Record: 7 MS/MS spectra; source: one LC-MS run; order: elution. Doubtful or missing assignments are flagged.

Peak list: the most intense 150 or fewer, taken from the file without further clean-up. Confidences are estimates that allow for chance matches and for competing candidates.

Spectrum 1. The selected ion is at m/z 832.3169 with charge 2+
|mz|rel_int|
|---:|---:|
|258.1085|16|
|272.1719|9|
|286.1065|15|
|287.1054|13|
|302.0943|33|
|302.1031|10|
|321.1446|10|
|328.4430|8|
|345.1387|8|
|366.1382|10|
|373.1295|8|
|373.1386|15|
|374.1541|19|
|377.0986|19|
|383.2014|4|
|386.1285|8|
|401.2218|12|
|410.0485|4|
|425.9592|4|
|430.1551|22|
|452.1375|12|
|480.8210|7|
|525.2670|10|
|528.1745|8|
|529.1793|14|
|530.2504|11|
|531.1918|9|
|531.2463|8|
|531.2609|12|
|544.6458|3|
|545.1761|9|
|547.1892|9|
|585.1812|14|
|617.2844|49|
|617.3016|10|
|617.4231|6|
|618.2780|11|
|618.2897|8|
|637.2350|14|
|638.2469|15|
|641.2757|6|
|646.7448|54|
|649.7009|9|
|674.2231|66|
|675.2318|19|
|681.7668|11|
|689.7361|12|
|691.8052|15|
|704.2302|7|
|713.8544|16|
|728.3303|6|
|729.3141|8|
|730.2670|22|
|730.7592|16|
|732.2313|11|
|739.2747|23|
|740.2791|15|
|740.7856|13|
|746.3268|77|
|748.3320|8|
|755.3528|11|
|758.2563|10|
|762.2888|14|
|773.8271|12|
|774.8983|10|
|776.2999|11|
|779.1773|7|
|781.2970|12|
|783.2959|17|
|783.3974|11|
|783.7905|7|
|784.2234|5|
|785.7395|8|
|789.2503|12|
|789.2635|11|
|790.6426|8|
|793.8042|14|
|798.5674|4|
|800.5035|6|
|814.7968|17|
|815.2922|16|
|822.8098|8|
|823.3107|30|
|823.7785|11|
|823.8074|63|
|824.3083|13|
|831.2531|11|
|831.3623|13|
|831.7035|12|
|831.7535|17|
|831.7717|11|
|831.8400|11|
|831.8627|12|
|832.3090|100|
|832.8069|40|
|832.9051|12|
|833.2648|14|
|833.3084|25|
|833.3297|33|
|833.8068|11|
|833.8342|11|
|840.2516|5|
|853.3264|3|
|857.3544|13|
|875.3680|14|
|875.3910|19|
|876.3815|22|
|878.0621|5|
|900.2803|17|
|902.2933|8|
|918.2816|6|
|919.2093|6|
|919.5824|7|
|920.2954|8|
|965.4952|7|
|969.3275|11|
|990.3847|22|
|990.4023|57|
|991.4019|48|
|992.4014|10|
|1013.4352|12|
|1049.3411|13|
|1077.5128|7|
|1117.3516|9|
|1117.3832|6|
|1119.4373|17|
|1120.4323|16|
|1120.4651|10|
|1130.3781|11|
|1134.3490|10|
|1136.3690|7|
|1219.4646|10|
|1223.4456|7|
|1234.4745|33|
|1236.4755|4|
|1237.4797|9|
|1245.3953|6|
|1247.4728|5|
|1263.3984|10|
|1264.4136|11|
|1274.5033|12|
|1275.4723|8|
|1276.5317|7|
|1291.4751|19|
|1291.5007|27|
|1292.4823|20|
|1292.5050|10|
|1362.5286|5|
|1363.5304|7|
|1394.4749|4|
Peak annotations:
272.1719  y2 +PR
401.2218  y3 +E
530.2504  y4 +E
617.2844  y5 +S
746.3268  y6 +E
875.3680  y7 +E
990.4023  y8 +D
1119.4373  y9 +E
1234.4745  y10 +D
1291.5007  y11 +G
1362.5286  y12 +A
681.7668  y12²⁺
739.2747  y13²⁺ +D
302.0943  b3 +DAD
373.1386  b4 +A
430.1551  b5 +G
545.1761  b6 +D
674.2231  b7 +E
789.2503  b8 +D
918.2816  b9 +E
1134.3490  b11 +ES
1263.3984  b12 +E
383.2014  y3-H2O
728.3303  y6-H2O
729.3141  y6-NH3
857.3544  y7-H2O
637.2350  y11-H2O²⁺
730.2670  y13-H2O²⁺
730.7592  y13-NH3²⁺
900.2803  b9-H2O
1245.3953  b12-H2O
345.1387  a4
823.3107  precursor-H2O²⁺
823.8074  precursor-NH3²⁺
832.3090  precursor²⁺
258.1085  internal ADA
675.2318  b7 iso1
824.3083  precursor-NH3²⁺ iso1
832.8069  precursor²⁺ iso1
833.3084  precursor²⁺ iso2
833.8068  precursor²⁺ iso3
991.4019  y8 iso1
992.4014  y8 iso2
1120.4323  y9 iso1
1292.5050  y11 iso1
1363.5304  y12 iso1
Putative peptide: DADAGDEDEESEEPR (prob. 99%)
Precursor error: +3.8 ppm; Organism: Homo sapiens; Precursor neutral mass: 1662.619 Da

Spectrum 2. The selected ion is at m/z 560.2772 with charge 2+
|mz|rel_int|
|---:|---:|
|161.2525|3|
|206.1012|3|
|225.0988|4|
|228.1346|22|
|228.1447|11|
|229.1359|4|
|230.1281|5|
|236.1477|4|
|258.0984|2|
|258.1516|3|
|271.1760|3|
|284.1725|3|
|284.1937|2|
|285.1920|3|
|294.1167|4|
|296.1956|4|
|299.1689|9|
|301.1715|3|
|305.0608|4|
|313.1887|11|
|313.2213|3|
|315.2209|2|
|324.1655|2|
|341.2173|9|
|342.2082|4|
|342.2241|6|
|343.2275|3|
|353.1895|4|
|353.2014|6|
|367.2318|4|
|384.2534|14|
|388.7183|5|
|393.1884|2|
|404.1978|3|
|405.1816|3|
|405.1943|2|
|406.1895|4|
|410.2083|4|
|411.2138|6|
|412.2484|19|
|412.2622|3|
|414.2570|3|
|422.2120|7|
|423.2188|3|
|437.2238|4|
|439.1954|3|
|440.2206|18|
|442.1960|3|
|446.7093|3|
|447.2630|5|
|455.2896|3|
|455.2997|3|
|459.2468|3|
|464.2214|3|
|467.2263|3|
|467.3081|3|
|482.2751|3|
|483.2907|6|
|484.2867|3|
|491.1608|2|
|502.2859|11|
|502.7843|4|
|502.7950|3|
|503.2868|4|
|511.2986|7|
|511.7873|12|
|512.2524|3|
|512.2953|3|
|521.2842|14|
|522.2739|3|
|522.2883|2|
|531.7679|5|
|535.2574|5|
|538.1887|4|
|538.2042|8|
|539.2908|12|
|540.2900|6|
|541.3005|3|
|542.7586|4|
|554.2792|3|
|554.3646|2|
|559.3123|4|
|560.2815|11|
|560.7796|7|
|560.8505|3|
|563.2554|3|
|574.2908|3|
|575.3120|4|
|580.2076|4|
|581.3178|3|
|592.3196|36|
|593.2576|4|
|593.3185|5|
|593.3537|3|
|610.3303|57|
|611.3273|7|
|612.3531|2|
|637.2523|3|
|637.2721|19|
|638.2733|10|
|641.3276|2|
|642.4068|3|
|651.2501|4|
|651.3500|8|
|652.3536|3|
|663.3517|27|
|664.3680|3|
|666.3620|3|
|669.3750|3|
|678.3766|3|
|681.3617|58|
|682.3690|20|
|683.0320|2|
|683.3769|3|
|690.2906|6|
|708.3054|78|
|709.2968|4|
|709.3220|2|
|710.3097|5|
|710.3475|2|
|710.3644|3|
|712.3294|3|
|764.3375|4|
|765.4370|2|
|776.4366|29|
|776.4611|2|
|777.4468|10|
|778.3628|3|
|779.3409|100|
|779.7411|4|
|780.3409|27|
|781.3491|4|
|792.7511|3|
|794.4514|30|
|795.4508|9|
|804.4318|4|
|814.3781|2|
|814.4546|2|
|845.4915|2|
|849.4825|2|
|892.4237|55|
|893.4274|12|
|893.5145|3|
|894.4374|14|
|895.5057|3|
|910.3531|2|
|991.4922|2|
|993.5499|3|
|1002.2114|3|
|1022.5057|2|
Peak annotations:
284.1725  y2 +HK
538.2042  y4 +SS(ph)
637.2721  y5 +V
708.3054  y6 +A
779.3409  y7 +A
892.4237  y8 +L
446.7093  y8²⁺
991.4922  y9 +V
531.7679  y10²⁺ +A
228.1346  b3 +GAV
341.2173  b4 +L
412.2622  b5 +A
483.2907  b6 +A
353.1895  y3-H3PO4
440.2206  y4-H3PO4
539.2908  y5-H3PO4
610.3303  y6-H3PO4
690.2906  y6-H2O
681.3617  y7-H3PO4
794.4514  y8-H3PO4
893.5145  y9-H3PO4
447.2630  y9-H3PO4²⁺
313.2213  a4
455.2997  a6
511.2986  precursor-H3PO4²⁺
560.2815  precursor²⁺
284.1937  internal AVL
305.0608  internal S(ph)H
491.1608  internal VSS(ph)H
229.1359  b3 iso1
540.2900  y5-H3PO4 iso1
560.7796  precursor²⁺ iso1
638.2733  y5 iso1
682.3690  y7-H3PO4 iso1
683.3769  y7-H3PO4 iso2
780.3409  y7 iso1
781.3491  y7 iso2
795.4508  y8-H3PO4 iso1
893.4274  y8 iso1
Putative peptide: GAVLAAVSS(ph)HK (prob. 80%); or GAVLAAVS(ph)SHK (prob. 15%)
Same sequence; the site is what is uncertain.
Organism: Homo sapiens; Precursor neutral mass: 1118.540 Da

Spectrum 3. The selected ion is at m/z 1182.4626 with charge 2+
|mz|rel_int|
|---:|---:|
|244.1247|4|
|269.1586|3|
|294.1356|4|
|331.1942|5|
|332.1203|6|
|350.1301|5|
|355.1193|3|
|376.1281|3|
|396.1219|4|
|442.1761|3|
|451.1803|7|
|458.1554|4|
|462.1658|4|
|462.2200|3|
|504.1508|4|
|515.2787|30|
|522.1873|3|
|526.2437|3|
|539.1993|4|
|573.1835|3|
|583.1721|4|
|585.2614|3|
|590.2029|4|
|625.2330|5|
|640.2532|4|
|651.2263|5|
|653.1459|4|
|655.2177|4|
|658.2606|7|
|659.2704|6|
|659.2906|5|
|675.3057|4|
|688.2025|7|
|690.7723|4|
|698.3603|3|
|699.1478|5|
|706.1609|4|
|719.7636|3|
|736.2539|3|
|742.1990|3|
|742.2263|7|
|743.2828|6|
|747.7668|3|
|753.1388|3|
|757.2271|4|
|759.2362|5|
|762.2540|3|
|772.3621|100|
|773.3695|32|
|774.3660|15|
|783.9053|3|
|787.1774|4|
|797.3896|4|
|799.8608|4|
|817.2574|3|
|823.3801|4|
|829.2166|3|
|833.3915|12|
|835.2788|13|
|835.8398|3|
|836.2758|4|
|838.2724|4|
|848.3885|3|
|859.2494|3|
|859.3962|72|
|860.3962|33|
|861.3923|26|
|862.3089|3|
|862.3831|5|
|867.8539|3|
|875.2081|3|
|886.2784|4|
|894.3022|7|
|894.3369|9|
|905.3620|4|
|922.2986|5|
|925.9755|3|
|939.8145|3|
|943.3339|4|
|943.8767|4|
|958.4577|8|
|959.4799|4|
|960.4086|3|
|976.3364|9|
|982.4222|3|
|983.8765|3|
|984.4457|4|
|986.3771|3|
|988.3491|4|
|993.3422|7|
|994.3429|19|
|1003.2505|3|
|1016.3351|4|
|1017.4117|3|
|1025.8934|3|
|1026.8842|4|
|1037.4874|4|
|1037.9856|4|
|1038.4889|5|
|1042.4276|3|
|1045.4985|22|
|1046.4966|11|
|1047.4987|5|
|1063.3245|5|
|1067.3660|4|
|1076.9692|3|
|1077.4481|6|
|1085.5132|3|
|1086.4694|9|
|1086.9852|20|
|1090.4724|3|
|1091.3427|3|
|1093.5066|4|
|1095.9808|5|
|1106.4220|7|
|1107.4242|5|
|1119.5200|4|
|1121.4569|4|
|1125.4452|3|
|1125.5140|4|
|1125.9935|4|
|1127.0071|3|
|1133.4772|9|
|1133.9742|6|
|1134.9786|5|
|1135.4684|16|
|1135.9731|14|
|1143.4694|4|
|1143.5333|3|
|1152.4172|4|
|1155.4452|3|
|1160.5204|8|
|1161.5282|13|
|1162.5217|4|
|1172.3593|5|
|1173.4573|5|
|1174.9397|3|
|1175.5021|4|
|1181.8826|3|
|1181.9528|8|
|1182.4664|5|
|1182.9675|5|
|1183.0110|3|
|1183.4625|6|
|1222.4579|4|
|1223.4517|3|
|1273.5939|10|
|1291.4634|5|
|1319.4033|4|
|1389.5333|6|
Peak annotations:
331.1942  y3 +SPK
515.2787  y5 +PS
675.3057  y6 +C(cam)
772.3621  y7 +P
859.3962  y8 +S
958.4577  y9 +V
1045.4985  y10 +S
1160.5204  y11 +D
1273.5939  y12 +L
350.1301  b3 +FSD
651.2263  b6 +EGD
1319.4033  b12
1143.4694  y11-NH3
332.1203  b3-H2O
835.2788  b8-H2O
922.2986  b9-H3PO4
993.3422  b10-H3PO4
1106.4220  b11-H3PO4
1133.4772  precursor-H3PO4²⁺
1173.4573  precursor-H2O²⁺
773.3695  y7 iso1
774.3660  y7 iso2
836.2758  b8-H2O iso1
860.3962  y8 iso1
861.3923  y8 iso2
1046.4966  y10 iso1
1047.4987  y10 iso2
1107.4242  b11-H3PO4 iso1
1133.9742  precursor-H3PO4²⁺ iso1
Putative peptide: FSDEGDSDS(ph)ALDSVSPC(cam)PSSPK (prob. 50%); or FSDEGDS(ph)DSALDSVSPC(cam)PSSPK (prob. 45%)
Same sequence; the site is what is uncertain.
Organism: Homo sapiens; Precursor neutral mass: 2362.911 Da

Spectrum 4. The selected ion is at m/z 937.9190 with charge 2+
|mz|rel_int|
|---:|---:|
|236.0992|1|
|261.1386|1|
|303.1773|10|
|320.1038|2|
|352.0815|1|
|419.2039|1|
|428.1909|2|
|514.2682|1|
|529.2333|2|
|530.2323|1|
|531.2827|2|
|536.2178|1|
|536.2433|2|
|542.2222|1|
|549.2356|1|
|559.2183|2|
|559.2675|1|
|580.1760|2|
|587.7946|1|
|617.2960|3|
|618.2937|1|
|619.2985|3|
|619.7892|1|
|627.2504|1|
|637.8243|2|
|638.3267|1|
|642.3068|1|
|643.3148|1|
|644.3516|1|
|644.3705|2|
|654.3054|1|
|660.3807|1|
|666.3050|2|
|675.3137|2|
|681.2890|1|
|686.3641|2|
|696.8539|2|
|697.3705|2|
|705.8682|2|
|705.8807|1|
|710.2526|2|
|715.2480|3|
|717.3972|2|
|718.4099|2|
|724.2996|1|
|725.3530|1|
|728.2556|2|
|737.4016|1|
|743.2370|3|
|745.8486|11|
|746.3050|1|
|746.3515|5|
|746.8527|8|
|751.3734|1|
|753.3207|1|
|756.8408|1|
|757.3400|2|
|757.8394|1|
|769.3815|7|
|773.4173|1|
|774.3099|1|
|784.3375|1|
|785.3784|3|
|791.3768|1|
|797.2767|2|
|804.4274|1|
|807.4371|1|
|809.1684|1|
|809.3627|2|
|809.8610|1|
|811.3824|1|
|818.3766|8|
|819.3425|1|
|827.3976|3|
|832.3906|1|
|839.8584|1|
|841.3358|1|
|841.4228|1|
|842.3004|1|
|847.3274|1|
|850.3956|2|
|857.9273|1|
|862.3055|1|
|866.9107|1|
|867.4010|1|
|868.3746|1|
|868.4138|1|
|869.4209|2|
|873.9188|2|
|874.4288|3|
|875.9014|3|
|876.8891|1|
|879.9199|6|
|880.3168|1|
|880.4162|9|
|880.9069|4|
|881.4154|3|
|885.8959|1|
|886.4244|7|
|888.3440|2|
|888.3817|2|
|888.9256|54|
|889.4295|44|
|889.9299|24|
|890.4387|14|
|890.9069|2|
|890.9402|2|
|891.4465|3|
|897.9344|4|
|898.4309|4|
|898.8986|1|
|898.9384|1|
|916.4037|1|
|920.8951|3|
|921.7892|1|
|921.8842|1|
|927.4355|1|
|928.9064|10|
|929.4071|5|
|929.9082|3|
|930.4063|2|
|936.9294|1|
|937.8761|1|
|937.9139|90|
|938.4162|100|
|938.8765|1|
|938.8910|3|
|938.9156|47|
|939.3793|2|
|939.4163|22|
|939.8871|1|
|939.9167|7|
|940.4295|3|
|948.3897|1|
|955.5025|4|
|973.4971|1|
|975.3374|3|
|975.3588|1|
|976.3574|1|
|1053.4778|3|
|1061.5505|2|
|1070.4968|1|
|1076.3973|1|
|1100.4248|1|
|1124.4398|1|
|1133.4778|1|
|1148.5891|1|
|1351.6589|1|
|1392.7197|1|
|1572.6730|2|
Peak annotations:
303.1773  y2 +QR
531.2827  y4 +LD
644.3705  y5 +L
773.4173  y6 +E
880.4162  y14²⁺
728.2556  b6
1572.6730  b13
514.2682  y4-NH3
428.1909  b4-H3PO4
529.2333  b5-H3PO4
710.2526  b6-H2O
797.2767  b7-H2O
818.3766  b8-H3PO4
1133.4778  b10-H3PO4
888.9256  precursor-H3PO4²⁺
928.9064  precursor-H2O²⁺
937.9139  precursor²⁺
530.2323  b5-H3PO4 iso1
889.4295  precursor-H3PO4²⁺ iso1
889.9299  precursor-H3PO4²⁺ iso2
890.4387  precursor-H3PO4²⁺ iso3
929.4071  precursor-H2O²⁺ iso1
929.9082  precursor-H2O²⁺ iso2
930.4063  precursor-H2O²⁺ iso3
938.4162  precursor²⁺ iso1
938.9156  precursor²⁺ iso2
939.4163  precursor²⁺ iso3
Putative peptide: DRSS(ph)TTSTWELLDQR (prob. 50%); or DRS(ph)STTSTWELLDQR (prob. 30%); or DRSST(ph)TSTWELLDQR (prob. 10%); or DRSSTT(ph)STWELLDQR (prob. 5%)
Same sequence; the site is what is uncertain.
Organism: Homo sapiens; Precursor neutral mass: 1873.823 Da

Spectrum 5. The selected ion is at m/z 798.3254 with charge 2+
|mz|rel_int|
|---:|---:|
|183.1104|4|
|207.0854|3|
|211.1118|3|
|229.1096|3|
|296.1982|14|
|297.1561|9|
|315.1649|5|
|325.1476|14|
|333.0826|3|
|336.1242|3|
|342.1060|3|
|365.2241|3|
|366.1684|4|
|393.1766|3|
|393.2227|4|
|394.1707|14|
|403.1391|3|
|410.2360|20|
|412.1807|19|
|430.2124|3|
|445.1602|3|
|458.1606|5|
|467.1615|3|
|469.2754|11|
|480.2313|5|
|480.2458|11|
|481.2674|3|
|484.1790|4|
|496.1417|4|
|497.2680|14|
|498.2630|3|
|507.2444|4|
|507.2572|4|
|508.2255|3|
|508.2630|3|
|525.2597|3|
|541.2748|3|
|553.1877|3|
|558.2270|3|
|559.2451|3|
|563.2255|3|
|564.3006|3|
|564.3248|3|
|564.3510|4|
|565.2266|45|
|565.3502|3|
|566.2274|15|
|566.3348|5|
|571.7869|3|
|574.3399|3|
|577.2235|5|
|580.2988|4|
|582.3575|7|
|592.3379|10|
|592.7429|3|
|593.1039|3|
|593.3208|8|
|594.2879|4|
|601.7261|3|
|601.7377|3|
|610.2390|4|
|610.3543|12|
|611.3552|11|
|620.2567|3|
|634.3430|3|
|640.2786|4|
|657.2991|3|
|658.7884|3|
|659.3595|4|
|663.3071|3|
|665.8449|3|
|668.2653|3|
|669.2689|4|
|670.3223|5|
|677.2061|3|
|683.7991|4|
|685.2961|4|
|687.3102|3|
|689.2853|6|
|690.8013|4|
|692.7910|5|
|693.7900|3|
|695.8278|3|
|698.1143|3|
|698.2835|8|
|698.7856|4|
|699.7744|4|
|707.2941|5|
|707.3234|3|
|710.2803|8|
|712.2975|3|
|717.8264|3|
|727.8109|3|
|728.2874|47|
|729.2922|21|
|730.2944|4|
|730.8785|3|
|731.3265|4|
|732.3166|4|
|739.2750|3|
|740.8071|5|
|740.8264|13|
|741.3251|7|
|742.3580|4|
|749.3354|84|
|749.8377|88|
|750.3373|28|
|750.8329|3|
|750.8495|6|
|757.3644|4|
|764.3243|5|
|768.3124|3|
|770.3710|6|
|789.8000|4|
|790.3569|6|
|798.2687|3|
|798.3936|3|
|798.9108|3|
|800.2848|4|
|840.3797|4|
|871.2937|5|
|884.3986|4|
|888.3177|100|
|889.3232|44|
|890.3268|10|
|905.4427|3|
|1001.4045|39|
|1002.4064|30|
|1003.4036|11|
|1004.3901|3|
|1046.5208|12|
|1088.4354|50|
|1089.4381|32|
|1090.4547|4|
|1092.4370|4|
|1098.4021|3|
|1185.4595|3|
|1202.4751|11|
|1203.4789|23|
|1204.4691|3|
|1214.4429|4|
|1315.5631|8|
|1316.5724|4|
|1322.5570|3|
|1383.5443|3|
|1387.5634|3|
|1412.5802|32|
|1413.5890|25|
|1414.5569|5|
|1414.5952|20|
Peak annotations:
393.1766  y3 +MDK
565.2266  y5 +GD
728.2874  y6 +Y
888.3177  y7 +C(cam)
1001.4045  y8 +L
1202.4751  y10 +NS
601.7377  y10²⁺
1315.5631  y11 +L
394.1707  b3 +IS(ph)L
508.2255  b4 +N
1088.4354  b9
1203.4789  b10 +D
710.2803  y6-H2O
871.2937  y7-NH3
592.7429  y10-H2O²⁺
692.7910  y12-H3PO4²⁺
183.1104  b2-H3PO4
296.1982  b3-H3PO4
410.2360  b4-H3PO4
497.2680  b5-H3PO4
577.2235  b5-H2O
610.3543  b6-H3PO4
770.3710  b7-H3PO4
1185.4595  b10-H2O
749.3354  precursor-H3PO4²⁺
789.8000  precursor-NH3²⁺
297.1561  internal LNS-H2O
315.1649  internal LNS
566.2274  y5 iso1
729.2922  y6 iso1
730.2944  y6 iso2
749.8377  precursor-H3PO4²⁺ iso1
750.3373  precursor-H3PO4²⁺ iso2
750.8329  precursor-H3PO4²⁺ iso3
889.3232  y7 iso1
890.3268  y7 iso2
1002.4064  y8 iso1
1003.4036  y8 iso2
1089.4381  b9 iso1
1316.5724  y11 iso1
Putative peptide: IS(ph)LNSLC(cam)YGDMDK (prob. 99%)
Precursor error: -2.9 ppm; Organism: Homo sapiens; Precursor neutral mass: 1594.636 Da

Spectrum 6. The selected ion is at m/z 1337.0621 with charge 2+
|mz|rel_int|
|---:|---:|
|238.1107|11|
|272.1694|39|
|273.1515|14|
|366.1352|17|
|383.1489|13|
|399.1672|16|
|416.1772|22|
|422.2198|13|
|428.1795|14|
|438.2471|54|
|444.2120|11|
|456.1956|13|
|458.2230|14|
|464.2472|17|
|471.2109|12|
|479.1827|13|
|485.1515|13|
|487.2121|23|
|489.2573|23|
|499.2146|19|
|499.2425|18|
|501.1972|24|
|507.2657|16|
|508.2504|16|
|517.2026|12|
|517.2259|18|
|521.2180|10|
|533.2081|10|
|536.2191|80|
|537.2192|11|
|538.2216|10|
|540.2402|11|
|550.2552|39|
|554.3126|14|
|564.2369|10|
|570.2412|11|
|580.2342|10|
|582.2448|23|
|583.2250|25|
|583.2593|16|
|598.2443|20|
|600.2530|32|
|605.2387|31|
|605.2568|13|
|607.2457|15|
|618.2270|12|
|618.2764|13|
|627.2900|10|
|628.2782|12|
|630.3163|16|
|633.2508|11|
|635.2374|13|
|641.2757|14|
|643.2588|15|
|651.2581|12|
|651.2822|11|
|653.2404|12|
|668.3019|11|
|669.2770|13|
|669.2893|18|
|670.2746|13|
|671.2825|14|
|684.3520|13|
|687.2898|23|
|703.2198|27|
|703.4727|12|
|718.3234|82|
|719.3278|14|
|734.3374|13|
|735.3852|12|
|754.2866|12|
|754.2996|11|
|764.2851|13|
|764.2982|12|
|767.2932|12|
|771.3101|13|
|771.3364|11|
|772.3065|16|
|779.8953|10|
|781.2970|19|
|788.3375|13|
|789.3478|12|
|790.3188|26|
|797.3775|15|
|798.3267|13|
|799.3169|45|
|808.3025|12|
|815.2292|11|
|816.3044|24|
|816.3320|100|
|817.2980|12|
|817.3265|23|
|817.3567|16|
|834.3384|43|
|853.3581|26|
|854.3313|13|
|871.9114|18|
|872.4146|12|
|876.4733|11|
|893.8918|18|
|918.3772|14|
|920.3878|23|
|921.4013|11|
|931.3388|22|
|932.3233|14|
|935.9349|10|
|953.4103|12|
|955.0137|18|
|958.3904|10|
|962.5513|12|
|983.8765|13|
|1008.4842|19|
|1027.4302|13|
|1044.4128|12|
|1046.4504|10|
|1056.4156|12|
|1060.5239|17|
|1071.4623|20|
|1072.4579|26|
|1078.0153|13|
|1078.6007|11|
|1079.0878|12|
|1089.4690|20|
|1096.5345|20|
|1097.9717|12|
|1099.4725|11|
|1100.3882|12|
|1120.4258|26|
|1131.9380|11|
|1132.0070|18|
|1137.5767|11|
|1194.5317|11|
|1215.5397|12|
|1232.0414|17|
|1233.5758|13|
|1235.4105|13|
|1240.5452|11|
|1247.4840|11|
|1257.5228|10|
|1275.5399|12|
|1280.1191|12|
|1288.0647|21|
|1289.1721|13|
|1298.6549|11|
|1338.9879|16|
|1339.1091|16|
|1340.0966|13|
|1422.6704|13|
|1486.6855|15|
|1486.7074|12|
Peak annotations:
272.1694  y2 +PR
536.2191  y4 +PS(ph)
703.2198  y5 +S(ph)
816.3044  y6 +L
931.3388  y7 +D
1044.4128  y8 +L
920.3878  y16²⁺
416.1772  b4
517.2259  b5 +T
618.2764  b6 +T
834.3384  b8 +SE
1089.4690  b11 +PSA
438.2471  y4-H3PO4
605.2387  y5-H3PO4
718.3234  y6-H3PO4
1486.6855  y13-H3PO4
935.9349  y17-H3PO4²⁺
499.2146  b5-H2O
600.2530  b6-H2O
687.2898  b7-H2O
816.3320  b8-H2O
1071.4623  b11-H2O
1072.4579  b11-NH3
1288.0647  precursor-H3PO4²⁺
428.1795  internal PSQD
444.2120  internal SQDL
537.2192  y4 iso1
719.3278  y6-H3PO4 iso1
Putative peptide: EATNTTSEPSAPSQDLLDLS(ph)PS(ph)PR (prob. 90%)
Precursor error: -6.0 ppm; Organism: Homo sapiens; Precursor neutral mass: 2672.110 Da

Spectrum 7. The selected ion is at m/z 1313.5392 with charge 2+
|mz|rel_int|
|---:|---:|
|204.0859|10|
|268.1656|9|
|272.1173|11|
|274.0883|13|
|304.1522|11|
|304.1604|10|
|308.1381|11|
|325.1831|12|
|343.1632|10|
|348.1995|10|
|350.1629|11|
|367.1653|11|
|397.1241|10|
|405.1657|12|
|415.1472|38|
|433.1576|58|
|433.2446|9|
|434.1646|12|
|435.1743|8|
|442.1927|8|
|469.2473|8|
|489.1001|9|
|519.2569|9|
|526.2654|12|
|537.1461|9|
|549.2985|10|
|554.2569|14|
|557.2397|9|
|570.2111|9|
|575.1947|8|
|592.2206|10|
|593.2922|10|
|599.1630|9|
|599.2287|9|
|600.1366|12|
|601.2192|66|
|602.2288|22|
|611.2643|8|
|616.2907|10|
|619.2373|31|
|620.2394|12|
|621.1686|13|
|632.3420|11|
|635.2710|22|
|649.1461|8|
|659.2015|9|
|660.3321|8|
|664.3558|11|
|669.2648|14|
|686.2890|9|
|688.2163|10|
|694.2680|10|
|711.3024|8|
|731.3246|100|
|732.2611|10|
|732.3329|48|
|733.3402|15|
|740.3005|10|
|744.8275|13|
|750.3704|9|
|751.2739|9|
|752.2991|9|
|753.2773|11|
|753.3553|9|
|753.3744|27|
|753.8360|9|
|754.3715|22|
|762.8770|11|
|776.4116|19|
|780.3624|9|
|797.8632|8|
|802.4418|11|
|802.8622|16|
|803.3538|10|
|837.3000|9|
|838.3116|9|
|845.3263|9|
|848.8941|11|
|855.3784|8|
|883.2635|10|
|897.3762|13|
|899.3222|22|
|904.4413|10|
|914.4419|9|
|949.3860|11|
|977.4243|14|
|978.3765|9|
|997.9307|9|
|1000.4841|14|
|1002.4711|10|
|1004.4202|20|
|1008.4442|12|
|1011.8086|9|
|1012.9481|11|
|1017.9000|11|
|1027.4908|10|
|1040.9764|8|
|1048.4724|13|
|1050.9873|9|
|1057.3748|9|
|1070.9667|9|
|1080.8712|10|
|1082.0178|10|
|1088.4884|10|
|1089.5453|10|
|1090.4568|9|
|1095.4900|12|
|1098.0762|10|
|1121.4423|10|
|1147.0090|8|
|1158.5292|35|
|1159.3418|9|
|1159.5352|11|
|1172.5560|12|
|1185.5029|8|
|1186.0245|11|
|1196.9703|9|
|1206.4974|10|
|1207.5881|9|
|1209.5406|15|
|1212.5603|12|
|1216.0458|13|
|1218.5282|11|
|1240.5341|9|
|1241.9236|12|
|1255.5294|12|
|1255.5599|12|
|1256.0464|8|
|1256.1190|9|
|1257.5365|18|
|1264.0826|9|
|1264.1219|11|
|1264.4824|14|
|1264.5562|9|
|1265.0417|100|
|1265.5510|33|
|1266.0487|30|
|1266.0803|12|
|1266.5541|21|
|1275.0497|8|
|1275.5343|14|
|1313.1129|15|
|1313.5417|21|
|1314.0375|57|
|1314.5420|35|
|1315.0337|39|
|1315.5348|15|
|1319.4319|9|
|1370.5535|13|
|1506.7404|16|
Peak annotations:
304.1604  y2 +ER
731.3246  y6
753.8360  y13²⁺
1004.4202  y18²⁺
433.1576  b4
619.2373  b5 +W
837.3000  b7 +MS
1370.5535  b12
1158.5292  y11-H3PO4
744.8275  y13-H2O²⁺
753.3744  y14-H3PO4²⁺
1048.4724  y19-H3PO4²⁺
415.1472  b4-H2O
601.2192  b5-H2O
732.2611  b6-H2O
1264.5562  precursor-H3PO4²⁺
348.1995  internal PHL
434.1646  b4 iso1
620.2394  b5 iso1
732.3329  y6 iso1
733.3402  y6 iso2
1159.5352  y11-H3PO4 iso1
Putative peptide: (ac)-SDSTWMSADPHLASSLS(ph)PSQDER (prob. 60%); or (ac)-SDSTWMSADPHLAS(ph)SLSPSQDER (prob. 15%); or (ac)-SDSTWMSADPHLASS(ph)LSPSQDER (prob. 15%)
Same sequence; the site is what is uncertain.
Organism: Homo sapiens; Precursor neutral mass: 2625.064 Da

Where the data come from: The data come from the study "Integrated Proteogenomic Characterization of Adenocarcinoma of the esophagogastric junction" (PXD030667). The biological material was derived from Homo sapiens. enzyme=trypsin. Instrument = autoflex.